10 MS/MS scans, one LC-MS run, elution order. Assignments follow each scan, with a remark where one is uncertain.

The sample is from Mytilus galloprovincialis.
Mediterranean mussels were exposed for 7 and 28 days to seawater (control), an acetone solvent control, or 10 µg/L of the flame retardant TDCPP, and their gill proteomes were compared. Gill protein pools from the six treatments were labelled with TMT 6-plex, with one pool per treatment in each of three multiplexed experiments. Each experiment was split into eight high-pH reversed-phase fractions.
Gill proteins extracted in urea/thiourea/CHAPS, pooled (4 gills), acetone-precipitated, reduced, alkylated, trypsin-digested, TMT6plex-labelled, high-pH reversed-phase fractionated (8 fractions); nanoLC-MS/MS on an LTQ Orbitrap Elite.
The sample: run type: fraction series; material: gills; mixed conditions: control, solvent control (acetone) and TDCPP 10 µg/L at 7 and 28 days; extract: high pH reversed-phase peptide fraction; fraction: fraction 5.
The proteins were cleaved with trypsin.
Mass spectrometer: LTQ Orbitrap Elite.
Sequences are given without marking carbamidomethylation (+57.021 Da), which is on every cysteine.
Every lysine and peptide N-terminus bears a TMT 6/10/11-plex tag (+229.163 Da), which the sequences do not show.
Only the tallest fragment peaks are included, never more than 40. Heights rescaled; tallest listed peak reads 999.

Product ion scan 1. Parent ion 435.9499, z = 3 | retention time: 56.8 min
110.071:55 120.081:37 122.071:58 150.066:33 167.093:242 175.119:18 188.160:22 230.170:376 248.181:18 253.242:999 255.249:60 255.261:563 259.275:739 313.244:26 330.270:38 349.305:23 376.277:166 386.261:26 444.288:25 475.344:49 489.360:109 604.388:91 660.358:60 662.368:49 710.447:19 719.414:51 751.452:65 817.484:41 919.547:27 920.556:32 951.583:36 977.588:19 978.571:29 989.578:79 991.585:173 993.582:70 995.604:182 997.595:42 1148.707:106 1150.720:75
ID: unidentified

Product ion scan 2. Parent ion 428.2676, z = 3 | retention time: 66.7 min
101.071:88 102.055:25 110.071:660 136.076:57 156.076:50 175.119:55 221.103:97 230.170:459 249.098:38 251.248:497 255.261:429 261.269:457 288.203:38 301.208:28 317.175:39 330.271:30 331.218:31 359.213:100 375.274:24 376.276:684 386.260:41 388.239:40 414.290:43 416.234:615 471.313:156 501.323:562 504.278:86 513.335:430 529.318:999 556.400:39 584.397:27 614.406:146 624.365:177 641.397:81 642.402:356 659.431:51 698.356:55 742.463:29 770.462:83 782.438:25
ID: EGLLQHK (confidence 90%)
Bond coverage: 6 of 6; Order not shown by the fragments: none
Peak labels: 101.071 immonium Q, 102.055 immonium E, 110.071 immonium H, 230.170 whole tag, 331.218 a1, 359.213 b1, 376.276 y1, 388.239 a2, 416.234 b2, 501.323 a3, 513.335 y2, 529.318 b3, 614.406 a4, 624.365 y3-NH3, 641.397 y3, 642.402 b4, 742.463 a5, 770.462 b5

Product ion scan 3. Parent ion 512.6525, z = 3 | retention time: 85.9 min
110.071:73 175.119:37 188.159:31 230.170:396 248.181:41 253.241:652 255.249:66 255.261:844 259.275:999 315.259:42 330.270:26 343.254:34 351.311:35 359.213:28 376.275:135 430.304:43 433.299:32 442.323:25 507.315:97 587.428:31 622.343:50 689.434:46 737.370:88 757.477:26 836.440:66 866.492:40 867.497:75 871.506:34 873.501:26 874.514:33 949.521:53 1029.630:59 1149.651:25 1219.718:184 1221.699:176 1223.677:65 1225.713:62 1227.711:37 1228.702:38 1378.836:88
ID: KIVDDMK (confidence 90%)
Bond coverage: 6 of 6; Order not shown by the fragments: none
Peak labels: 230.170 whole tag, 376.275 y1, 507.315 y2, 587.428 b1, 622.343 y3, 737.370 y4, 836.440 y5, 949.521 y6, 1029.630 b5

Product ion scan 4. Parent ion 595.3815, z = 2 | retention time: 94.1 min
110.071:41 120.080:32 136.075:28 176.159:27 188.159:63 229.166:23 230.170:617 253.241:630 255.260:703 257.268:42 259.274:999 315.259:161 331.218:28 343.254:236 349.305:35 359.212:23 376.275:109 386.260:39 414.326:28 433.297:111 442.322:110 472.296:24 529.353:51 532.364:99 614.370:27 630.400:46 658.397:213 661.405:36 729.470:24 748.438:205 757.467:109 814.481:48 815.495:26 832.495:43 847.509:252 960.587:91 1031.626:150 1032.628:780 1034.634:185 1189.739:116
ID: LVSEVGK (confidence 90%)
Bond coverage: 6 of 6; Order not shown by the fragments: none
Peak labels: 230.170 whole tag, 315.259 a1, 343.254 b1, 376.275 y1, 414.326 a2, 433.297 y2, 442.322 b2, 529.353 b3, 532.364 y3, 630.400 a4, 658.397 b4, 661.405 y4, 729.470 a5, 748.438 y5, 757.467 b5, 814.481 b6, 847.509 y6

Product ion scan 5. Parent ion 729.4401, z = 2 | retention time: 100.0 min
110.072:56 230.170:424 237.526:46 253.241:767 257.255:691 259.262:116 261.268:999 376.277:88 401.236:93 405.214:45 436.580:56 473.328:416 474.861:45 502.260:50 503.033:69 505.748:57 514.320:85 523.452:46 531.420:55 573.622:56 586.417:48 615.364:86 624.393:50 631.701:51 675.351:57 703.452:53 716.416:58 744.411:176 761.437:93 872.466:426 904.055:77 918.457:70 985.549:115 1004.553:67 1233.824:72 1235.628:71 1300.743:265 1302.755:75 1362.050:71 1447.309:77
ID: GNLTEQLPK (confidence 95%)
Bond coverage: 7 of 8; Order not shown by the fragments: G1-N2
Peak labels: 230.170 whole tag, 376.277 y1, 401.236 b2, 473.328 y2, 514.320 b3, 586.417 y3, 615.364 b4, 716.416 a5, 744.411 b5, 872.466 b6, 985.549 b7

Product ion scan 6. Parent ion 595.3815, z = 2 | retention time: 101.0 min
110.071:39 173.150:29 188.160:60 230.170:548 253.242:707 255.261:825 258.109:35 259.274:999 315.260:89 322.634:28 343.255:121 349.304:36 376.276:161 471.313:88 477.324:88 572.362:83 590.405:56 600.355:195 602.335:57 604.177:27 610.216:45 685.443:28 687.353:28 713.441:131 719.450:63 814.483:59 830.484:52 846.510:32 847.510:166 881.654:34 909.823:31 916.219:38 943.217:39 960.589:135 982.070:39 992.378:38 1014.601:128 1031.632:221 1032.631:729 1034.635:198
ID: no peptide assigned

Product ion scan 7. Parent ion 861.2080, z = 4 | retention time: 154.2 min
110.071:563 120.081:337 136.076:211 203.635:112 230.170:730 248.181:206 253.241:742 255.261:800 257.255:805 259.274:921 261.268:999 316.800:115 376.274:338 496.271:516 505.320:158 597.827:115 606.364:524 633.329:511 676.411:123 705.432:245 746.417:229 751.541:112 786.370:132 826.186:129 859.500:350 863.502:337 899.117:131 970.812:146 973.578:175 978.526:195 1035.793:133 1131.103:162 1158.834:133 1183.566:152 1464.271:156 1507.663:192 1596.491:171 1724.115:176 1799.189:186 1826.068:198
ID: EHHILLAGTSEGLIFLCNTQDGTVTEK (confidence 90%)
Bond coverage: 10 of 26; Order not shown by the fragments: E1-H2, L6-Q20, G22-T23
Peak labels: 110.071 immonium H, 120.081 immonium F, 230.170 whole tag, 376.274 y1, 496.271 b2, 505.320 y2, 606.364 y3, 633.329 b3, 705.432 y4, 746.417 b4, 859.500 b5, 863.502 y6, 978.526 y7

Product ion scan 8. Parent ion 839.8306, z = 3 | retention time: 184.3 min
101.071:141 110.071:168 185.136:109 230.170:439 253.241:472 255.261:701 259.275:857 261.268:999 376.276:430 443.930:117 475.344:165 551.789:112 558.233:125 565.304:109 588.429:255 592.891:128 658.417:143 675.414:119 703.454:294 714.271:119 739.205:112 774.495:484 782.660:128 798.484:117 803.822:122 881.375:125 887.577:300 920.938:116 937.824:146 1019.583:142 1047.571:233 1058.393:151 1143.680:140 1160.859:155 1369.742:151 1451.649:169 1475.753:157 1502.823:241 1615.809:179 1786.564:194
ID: TKDDELTLQQLADLVK (confidence 99%)
Bond coverage: 8 of 15; Order not shown by the fragments: T1-E5, L6-L8
Peak labels: 101.071 immonium Q, 230.170 whole tag, 376.276 y1, 475.344 y2, 588.429 y3, 703.454 y4, 774.495 y5, 887.577 y6, 1019.583 a5, 1047.571 b5, 1143.680 y8

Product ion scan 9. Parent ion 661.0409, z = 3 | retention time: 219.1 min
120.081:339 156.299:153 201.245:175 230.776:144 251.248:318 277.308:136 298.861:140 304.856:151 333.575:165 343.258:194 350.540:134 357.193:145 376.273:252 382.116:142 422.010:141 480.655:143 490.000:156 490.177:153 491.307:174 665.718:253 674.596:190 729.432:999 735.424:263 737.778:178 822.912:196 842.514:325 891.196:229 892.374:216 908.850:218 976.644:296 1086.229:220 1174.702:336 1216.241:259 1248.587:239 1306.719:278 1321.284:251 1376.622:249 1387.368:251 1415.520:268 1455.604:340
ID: LTVADLAAFDMLDK (confidence 90%)
Bond coverage: 6 of 13; Order not shown by the fragments: T2-D5, A7-D10, M11-L12
Peak labels: 120.081 immonium F, 343.258 b1, 376.273 y1, 491.307 y2, 729.432 b5, 735.424 y4, 842.514 b6

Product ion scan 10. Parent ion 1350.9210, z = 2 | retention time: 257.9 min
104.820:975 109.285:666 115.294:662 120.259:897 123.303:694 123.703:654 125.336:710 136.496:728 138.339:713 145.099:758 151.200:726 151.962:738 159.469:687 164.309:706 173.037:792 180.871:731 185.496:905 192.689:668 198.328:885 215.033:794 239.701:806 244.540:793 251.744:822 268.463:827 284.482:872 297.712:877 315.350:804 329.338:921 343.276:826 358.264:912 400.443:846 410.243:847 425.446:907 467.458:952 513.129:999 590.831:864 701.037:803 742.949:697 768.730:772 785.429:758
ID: no peptide assigned